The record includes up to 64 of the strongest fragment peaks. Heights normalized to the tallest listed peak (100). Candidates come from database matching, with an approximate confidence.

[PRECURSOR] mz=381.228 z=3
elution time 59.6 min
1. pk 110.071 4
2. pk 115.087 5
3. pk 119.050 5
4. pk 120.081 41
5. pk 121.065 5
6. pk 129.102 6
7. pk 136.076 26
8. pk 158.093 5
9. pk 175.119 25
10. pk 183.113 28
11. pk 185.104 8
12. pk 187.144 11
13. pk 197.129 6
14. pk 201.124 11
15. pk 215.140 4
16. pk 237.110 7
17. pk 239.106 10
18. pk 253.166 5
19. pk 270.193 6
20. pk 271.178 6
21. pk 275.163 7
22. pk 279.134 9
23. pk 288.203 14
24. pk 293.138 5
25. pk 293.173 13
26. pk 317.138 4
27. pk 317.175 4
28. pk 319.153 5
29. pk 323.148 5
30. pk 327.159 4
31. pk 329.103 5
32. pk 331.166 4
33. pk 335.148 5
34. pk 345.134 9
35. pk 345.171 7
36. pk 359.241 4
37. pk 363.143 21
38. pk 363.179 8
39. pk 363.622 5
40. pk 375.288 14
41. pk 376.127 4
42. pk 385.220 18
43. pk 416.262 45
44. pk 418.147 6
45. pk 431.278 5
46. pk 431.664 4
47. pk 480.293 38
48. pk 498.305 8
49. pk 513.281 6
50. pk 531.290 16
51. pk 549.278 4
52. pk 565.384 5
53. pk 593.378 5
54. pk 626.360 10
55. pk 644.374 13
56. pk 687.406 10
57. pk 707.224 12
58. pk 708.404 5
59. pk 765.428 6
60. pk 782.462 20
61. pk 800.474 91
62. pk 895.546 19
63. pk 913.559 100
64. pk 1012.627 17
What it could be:
  EVIRLDGAIR (95%)
Modified residues: none; Elemental formula: C49H88N16O15; Calculated monoisotopic mass: 1140.6615 Da; Intensity explained: 58%; From protein: 3-hydroxyacyl-CoA dehydrogenase type-2 (HSD17B10, Q99714); Location: 249-258; Species: Homo sapiens; Measured neutral mass: 1140.662 Da; Order taken from the database: none
Assigned peaks: 175.119 -> y1; 288.203 -> y2; 359.241 -> y3; 416.262 -> y4; 531.290 -> y5; 644.374 -> y6; 800.474 -> y7; 913.559 -> y8; 1012.627 -> y9; 498.305 -> b4; 158.093 -> y1-NH3; 270.193 -> y2-H2O; 271.178 -> y2-NH3; 513.281 -> y5-H2O; 626.360 -> y6-H2O; 782.462 -> y7-H2O; 895.546 -> y8-H2O; 480.293 -> b4-H2O; 593.378 -> b5-H2O; 708.404 -> b6-H2O; 765.428 -> b7-H2O; 201.124 -> a2; 385.220 -> RLD internal

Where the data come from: Origin (species): Homo sapiens. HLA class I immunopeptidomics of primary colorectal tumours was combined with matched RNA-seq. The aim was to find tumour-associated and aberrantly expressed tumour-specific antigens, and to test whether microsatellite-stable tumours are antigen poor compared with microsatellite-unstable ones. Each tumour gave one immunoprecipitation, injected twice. Experimental condition: material: primary tumor tissue (colon); clinical group: colorectal adenocarcinoma; extract: HLA class I peptides (W6/32 immunoprecipitation). No protease was used to prepare these peptides. Note that the instrument was Orbitrap Ascend.